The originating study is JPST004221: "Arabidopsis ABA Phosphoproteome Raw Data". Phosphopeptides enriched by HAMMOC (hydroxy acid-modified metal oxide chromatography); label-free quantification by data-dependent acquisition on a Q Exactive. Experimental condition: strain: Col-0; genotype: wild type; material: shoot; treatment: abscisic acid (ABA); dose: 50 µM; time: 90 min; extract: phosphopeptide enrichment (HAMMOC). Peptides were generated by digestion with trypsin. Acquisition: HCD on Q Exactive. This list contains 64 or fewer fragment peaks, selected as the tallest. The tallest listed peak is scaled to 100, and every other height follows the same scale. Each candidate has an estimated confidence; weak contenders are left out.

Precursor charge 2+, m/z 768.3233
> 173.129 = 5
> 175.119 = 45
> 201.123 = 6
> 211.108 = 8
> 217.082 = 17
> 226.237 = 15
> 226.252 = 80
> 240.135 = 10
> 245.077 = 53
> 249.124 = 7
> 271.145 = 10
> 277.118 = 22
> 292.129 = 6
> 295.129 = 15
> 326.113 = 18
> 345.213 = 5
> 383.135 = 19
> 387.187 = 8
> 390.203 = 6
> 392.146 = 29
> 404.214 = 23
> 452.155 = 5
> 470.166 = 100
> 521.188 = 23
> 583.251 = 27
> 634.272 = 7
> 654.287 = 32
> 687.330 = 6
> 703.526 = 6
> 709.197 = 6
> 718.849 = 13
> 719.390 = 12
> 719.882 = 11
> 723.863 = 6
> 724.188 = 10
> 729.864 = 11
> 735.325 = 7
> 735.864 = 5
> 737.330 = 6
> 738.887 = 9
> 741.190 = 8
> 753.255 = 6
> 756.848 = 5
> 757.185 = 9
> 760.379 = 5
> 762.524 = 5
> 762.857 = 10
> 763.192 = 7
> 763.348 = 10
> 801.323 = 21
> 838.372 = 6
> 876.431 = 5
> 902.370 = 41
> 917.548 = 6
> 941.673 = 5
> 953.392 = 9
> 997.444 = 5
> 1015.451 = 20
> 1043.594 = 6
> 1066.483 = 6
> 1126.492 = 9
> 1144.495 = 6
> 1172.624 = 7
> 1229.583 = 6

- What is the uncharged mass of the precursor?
  1534.632 Da, obtained as 2 × (m/z − 1.00728).

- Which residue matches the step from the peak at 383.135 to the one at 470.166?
  The peaks are 87.031 apart, matching serine (S) with residue mass 87.032.

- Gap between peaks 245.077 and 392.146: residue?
  Gap of 147.069 observed, consistent with residue mass 147.068 for phenylalanine (F).

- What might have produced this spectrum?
  - DEFELTM[Oxidation]ALSGC[Trioxidation]R [0.90]

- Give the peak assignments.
  175.119 → y1
326.113 → y2
383.135 → y3
470.166 → y4
583.251 → y5
654.287 → y6
801.323 → y7
902.370 → y8
1015.451 → y9
1144.495 → y10
245.077 → b2
392.146 → b3
521.188 → b4
634.272 → b5
735.325 → b6
953.392 → b8
1066.483 → b9
452.155 → y4-H2O
737.330 → y7-CH4SO
838.372 → y8-CH4SO
997.444 → y9-H2O
1126.492 → y10-H2O
217.082 → a2
173.129 → int LS-CO
201.123 → int LS
249.124 → int EF-CO
277.118 → int EF
390.203 → int FEL

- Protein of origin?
  Glycolate oxidase 1 (GLO1, Q9LRR9), residues 332 to 344; number of other genes with the same peptide: 12.

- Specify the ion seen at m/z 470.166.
  m/z 470.166 = y4; the last 4 residues (SGCR), charge 1+.